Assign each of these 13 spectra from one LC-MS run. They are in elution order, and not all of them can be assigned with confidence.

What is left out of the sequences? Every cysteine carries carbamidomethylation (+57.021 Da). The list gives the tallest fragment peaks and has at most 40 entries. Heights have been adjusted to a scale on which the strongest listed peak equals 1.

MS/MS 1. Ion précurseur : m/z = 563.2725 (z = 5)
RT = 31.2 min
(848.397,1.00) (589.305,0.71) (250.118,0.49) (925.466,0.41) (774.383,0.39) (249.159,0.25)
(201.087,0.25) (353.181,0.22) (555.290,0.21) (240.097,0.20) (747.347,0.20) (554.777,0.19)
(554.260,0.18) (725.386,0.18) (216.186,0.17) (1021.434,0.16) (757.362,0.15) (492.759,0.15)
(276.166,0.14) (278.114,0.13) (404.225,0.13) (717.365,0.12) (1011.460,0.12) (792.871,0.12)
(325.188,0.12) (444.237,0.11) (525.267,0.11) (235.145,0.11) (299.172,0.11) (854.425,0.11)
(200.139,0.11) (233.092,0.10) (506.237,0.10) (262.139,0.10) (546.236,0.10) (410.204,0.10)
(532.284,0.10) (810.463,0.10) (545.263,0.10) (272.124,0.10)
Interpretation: VYM[Oxidation]GHGGKPWVSDFNHPHYQAGRR, probability 60%
Annotated peaks: 235.15 (a2) | 410.20 (b11 3+) | 444.24 (y7 2+) | 492.76 (y8 2+) | 792.87 (y13 2+)
Likely co-fragmented peptide: AEAESLYQSK/2 at m/z 563.27, with 201.09 (b2) | 272.12 (b3) | 525.27 (y4) | 725.39 (y6) | 854.43 (y7) | 925.47 (y8)

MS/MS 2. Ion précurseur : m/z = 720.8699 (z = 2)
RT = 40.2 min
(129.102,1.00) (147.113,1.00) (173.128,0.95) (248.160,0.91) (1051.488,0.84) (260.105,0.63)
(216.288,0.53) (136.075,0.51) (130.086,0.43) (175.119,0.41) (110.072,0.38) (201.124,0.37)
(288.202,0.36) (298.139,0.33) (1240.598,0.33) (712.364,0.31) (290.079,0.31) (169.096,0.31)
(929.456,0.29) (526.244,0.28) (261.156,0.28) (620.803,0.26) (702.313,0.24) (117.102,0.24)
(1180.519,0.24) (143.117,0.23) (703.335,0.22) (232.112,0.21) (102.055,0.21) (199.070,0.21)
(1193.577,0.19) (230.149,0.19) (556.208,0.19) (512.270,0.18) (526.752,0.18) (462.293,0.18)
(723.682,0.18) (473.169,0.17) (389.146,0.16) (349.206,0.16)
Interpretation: SLSEQLRDTYTK, probability 90%
Precursor error: -0.3 ppm
Share of listed intensity explained: 49%
Annotated peaks: 102.06 (immonium E) | 129.10 (y1-H2O) | 130.09 (y1-NH3) | 136.08 (immonium Y) | 147.11 (y1) | 173.13 (a2) | 201.12 (b2) | 230.15 (y2-H2O) | 248.16 (y2) | 512.27 (y4) | 620.80 (y10 2+) | 712.36 (parent-NH3 2+) | 929.46 (b8) | 1193.58 (b10) | 1240.60 (y10)

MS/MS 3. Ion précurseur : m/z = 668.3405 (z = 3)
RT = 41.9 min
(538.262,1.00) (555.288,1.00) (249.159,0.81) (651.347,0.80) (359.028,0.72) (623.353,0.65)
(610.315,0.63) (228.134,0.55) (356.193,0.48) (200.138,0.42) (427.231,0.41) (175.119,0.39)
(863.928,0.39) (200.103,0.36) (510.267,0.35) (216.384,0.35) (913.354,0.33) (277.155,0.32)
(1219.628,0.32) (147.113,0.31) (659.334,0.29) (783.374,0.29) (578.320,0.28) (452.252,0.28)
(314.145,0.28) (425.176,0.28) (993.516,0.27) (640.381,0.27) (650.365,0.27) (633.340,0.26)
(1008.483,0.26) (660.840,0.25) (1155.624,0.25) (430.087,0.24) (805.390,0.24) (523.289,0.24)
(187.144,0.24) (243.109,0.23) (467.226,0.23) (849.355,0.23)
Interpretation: IYSTAFTPM[Oxidation]YHAVTTRK, probability 90%
Precursor error: +0.7 ppm
Share of listed intensity explained: 23%
Annotated peaks: 147.11 (y1) | 249.16 (a2) | 277.16 (b2) | 578.32 (y10-CH4SO 2+) | 610.32 (y10 2+) | 660.84 (y11 2+) | 863.93 (y15 2+) | 1155.62 (y10-CH4SO) | 1219.63 (y10)

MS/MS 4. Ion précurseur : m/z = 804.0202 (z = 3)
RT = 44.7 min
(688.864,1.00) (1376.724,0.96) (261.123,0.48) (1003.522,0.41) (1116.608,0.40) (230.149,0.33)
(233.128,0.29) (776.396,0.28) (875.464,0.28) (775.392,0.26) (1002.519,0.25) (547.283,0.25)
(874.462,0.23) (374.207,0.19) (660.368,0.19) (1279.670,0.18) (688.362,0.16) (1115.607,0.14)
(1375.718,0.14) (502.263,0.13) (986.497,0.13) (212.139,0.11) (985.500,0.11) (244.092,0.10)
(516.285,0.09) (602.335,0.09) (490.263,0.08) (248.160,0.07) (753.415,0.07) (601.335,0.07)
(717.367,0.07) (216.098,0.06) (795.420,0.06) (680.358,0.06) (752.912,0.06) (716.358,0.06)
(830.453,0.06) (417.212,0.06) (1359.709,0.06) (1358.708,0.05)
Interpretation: NEIQNRLEEDQEDM[Oxidation]NELM[Oxidation]K, probability 60%
Annotated peaks: 216.10 (a2) | 244.09 (b2)
Likely co-fragmented peptide: TKPYIQVDIGGGQTK/2 at m/z 802.94, with 230.15 (b2) | 248.16 (y2) | 490.26 (b4) | 547.28 (y6) | 660.37 (y7) | 775.39 (y8) | 874.46 (y9) | 1002.52 (y10) | 1115.61 (b10) | 1375.72 (y13)

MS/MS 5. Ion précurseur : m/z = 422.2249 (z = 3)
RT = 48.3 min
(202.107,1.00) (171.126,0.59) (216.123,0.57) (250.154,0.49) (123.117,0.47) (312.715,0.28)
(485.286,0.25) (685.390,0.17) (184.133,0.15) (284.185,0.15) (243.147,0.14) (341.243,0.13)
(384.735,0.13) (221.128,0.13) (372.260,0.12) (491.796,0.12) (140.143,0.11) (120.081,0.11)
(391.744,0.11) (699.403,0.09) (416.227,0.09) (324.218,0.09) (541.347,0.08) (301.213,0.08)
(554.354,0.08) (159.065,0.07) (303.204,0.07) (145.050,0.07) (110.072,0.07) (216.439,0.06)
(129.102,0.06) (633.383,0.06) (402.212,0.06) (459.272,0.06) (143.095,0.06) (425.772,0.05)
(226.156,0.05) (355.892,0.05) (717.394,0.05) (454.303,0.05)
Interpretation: TFDAIVMDPKK, probability 60%
Annotated peaks: 120.08 (immonium F) | 129.10 (y1-H2O) | 221.13 (a2) | 372.26 (y3) | 416.23 (parent-H2O 3+) | 717.39 (y6)

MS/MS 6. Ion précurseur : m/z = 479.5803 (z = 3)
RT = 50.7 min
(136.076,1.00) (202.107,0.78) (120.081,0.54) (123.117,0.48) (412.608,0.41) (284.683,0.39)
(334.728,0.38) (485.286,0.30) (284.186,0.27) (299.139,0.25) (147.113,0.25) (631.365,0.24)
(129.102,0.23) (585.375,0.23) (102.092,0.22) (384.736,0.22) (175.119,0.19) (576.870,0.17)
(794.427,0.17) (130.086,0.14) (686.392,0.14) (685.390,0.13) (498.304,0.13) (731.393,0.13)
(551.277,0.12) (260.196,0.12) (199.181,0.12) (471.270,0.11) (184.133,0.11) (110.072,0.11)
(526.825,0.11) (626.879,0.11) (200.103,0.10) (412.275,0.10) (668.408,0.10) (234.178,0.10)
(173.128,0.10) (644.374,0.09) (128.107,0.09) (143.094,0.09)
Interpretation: AQFSEEDLEKLK, probability 90%
Precursor error: -0.3 ppm
Share of listed intensity explained: 15%
Annotated peaks: 120.08 (immonium F) | 129.10 (y1-H2O) | 130.09 (y1-NH3) | 147.11 (y1) | 200.10 (b2) | 260.20 (y2)

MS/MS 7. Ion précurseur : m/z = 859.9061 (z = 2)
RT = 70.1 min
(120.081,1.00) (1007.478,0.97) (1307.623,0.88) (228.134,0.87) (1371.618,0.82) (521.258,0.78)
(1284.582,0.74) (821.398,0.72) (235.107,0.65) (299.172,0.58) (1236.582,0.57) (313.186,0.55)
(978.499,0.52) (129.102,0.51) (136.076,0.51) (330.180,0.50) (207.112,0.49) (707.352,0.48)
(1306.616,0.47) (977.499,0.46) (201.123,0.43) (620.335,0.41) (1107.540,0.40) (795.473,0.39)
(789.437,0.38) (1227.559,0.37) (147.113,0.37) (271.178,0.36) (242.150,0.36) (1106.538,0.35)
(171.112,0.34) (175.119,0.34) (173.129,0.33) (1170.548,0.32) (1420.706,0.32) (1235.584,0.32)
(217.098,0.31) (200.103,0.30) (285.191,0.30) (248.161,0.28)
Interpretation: FSLSGGYWNSVSDTAK, probability 99%
Precursor error: +1.7 ppm
Share of listed intensity explained: 50%
Annotated peaks: 120.08 (immonium F) | 129.10 (y1-H2O) | 136.08 (immonium Y) | 147.11 (y1) | 201.12 (y2-NH3) | 207.11 (a2) | 217.10 (b2-H2O) | 235.11 (b2) | 330.18 (b3-H2O) | 521.26 (y5) | 707.35 (y7) | 821.40 (y8) | 1007.48 (y9) | 1170.55 (y10) | 1227.56 (y11) | 1284.58 (y12) | 1371.62 (y13)
Likely co-fragmented peptide: VAGALAEEGMGLEEITK/2 at m/z 859.44, with 171.11 (b2) | 228.13 (b3) | 248.16 (y2) | 299.17 (b4) | 789.44 (y7) | 977.50 (y9) | 1106.54 (y10) | 1235.58 (y11) | 1306.62 (y12)

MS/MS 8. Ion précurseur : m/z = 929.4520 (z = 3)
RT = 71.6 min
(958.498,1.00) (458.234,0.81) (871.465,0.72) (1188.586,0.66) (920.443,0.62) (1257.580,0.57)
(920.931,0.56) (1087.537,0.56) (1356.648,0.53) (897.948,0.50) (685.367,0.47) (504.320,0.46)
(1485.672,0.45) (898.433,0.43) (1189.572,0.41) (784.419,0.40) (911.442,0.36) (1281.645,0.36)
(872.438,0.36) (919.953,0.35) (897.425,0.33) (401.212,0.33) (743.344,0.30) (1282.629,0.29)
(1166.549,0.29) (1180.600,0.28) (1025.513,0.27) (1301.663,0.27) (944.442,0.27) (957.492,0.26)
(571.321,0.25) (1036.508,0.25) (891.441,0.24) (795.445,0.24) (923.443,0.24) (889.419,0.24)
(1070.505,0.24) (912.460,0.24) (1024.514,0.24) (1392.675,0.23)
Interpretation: AAGLETVGHYEEVELTESSVNLGPER, probability 90%
Precursor error: -2.3 ppm
Share of listed intensity explained: 49%
Annotated peaks: 401.21 (y3) | 458.23 (y4) | 571.32 (y5) | 685.37 (y6) | 743.34 (b14 2+) | 784.42 (y7) | 871.47 (y8) | 923.44 (parent-H2O 3+) | 958.50 (y9) | 1070.51 (y10-NH3) | 1087.54 (y10) | 1188.59 (y11) | 1257.58 (b12) | 1301.66 (y12) | 1356.65 (b13) | 1485.67 (b14)

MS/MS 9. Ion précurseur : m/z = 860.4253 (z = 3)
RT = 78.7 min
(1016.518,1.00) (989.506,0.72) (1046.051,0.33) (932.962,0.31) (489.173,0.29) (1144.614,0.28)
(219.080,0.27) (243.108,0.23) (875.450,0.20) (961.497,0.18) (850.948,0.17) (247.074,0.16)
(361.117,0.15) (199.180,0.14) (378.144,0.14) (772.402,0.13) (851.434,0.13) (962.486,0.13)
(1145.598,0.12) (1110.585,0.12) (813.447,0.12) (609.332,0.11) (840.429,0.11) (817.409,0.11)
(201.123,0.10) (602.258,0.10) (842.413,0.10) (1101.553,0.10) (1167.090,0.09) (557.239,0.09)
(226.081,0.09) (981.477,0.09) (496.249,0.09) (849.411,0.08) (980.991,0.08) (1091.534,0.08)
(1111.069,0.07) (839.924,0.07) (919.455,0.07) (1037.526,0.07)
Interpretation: DMNQILDAYENKKPFYLYTGR, probability 99%
Precursor error: +0.6 ppm
Share of listed intensity explained: 71%
Annotated peaks: 219.08 (a2) | 243.11 (internal NQ) | 247.07 (b2) | 361.12 (b3) | 489.17 (b4) | 496.25 (y4) | 602.26 (b5) | 609.33 (y5) | 772.40 (y6) | 839.92 (y13 2+) | 840.43 (y13 2+ 13C) | 875.45 (y14 2+) | 919.46 (y7) | 932.96 (y15 2+) | 980.99 (y16-NH3 2+) | 989.51 (y16 2+) | 1016.52 (y8) | 1037.53 (y17-NH3 2+) | 1046.05 (y17 2+) | 1101.55 (y18-NH3 2+) | 1144.61 (y9) | 1167.09 (y19 2+)

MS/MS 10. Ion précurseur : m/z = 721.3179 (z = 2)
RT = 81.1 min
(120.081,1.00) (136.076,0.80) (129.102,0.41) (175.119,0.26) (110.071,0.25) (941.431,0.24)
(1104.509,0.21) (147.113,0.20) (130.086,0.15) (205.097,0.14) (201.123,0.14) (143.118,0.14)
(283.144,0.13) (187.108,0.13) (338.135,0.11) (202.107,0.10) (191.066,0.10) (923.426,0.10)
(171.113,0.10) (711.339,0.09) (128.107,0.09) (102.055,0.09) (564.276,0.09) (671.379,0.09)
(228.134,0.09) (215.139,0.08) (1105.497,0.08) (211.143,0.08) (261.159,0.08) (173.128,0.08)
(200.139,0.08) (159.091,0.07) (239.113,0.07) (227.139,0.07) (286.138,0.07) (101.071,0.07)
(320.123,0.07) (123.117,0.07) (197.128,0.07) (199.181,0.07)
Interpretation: THPDIFTEYFGD, probability 99%
Precursor error: +1.0 ppm
Share of listed intensity explained: 54%
Annotated peaks: 102.06 (immonium E) | 110.07 (immonium H) | 120.08 (immonium F) | 136.08 (immonium Y) | 191.07 (y2) | 205.10 (internal FG) | 239.11 (b2) | 261.16 (internal IF) | 320.12 (y3-H2O) | 338.14 (y3) | 564.28 (b5) | 711.34 (b6) | 923.43 (b8-H2O) | 941.43 (b8) | 1104.51 (b9)

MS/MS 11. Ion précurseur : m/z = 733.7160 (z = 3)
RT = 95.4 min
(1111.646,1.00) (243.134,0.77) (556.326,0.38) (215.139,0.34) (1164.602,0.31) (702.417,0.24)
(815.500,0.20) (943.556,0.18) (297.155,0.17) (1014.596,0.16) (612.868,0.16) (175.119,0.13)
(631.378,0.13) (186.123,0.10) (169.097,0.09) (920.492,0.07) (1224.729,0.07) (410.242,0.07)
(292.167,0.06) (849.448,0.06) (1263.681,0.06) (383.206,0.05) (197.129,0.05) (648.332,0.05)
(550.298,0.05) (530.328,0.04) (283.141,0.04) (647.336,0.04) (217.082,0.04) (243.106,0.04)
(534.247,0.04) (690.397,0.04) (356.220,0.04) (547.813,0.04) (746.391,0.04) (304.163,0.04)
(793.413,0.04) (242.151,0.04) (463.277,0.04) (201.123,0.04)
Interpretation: LESESVYKVPFADALDLFR, probability 90%
Precursor error: +0.1 ppm
Share of listed intensity explained: 32%
Annotated peaks: 175.12 (y1) | 215.14 (a2) | 243.13 (b2) | 550.30 (y4) | 849.45 (y7) | 920.49 (y8) | 1164.60 (y10) | 1263.68 (y11)
Likely co-fragmented peptide: LEIPAQLATLLER/2 at m/z 733.93, with 304.16 (y2) | 356.22 (b3) | 530.33 (y4) | 631.38 (y5) | 702.42 (y6) | 815.50 (y7) | 943.56 (y8) | 1014.60 (y9) | 1111.65 (y10) | 1224.73 (y11)

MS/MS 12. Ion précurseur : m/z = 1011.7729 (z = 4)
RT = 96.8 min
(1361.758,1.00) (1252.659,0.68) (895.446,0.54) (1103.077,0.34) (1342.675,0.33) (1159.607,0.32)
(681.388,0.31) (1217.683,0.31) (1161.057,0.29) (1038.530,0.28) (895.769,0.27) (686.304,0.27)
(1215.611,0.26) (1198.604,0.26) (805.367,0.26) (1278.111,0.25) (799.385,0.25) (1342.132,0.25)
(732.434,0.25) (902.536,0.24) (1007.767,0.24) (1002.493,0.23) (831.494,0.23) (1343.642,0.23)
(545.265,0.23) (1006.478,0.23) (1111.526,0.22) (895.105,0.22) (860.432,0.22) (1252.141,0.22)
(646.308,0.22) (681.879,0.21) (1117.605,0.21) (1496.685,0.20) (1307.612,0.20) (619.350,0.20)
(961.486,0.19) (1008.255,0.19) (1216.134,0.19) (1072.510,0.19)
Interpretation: NLGDVGEKETETEVLLLEHDVPHQPFSQAVLSFLPR, probability 60%
Annotated peaks: 619.35 (y5) | 681.39 (y12 2+) | 732.43 (y6) | 799.39 (b15-NH3 2+) | 831.49 (y7) | 895.11 (b24 3+) | 895.45 (b24 3+ 13C) | 902.54 (y8) | 1111.53 (b20 2+) | 1117.61 (y10) | 1161.06 (b21 2+) | 1215.61 (y32 3+) | 1278.11 (b23 2+) | 1342.13 (b24 2+) | 1361.76 (y12)

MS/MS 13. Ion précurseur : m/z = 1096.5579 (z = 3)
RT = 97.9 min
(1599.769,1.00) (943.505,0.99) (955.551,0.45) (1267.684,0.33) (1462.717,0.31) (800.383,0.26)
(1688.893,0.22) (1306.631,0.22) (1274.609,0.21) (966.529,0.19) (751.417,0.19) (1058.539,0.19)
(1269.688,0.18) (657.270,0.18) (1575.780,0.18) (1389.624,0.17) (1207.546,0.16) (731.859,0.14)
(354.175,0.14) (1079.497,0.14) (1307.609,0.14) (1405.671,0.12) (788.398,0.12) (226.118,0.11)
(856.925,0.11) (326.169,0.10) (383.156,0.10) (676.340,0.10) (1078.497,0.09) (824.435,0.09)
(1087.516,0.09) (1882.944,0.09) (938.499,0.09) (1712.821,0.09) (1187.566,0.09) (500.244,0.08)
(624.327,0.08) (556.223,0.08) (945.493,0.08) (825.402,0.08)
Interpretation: KVTFFQPDDEVVGILPLDSEDPGLCEVIR, probability 90%
Precursor error: +2.7 ppm
Share of listed intensity explained: 72%
Annotated peaks: 226.12 (internal QP) | 326.17 (internal PLD) | 556.22 (internal PDDEV) | 657.27 (internal PLDSED) | 676.34 (y5) | 731.86 (b13 2+) | 751.42 (b6) | 788.40 (b14 2+) | 800.38 (y14 2+) | 856.93 (y15 2+) | 943.51 (y8) | 945.49 (b8-H2O) | 1058.54 (y9) | 1078.50 (b9) | 1187.57 (y10) | 1207.55 (b10) | 1274.61 (y11) | 1306.63 (b11) | 1389.62 (y12) | 1405.67 (b12) | 1462.72 (b13) | 1575.78 (b14) | 1599.77 (y14) | 1688.89 (b15) | 1712.82 (y15) | 1882.94 (y17)

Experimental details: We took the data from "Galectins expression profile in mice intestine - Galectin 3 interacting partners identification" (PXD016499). Sample from Mus musculus. The study asks whether glycolipid- and galectin-driven (GL-Lect) endocytosis operates in mouse intestinal enterocytes. Galectins in jejunum enterocyte lysates were enriched with lactose beads and identified by MS. His-tagged galectin-3 bound to jejunum (versus PBS alone) was pulled down with Ni-NTA to identify its binding partners. Sample conditions: strain: C57BL/6; material: jejunum enterocytes. Protein cleavage by trypsin. Ions fragmented via HCD.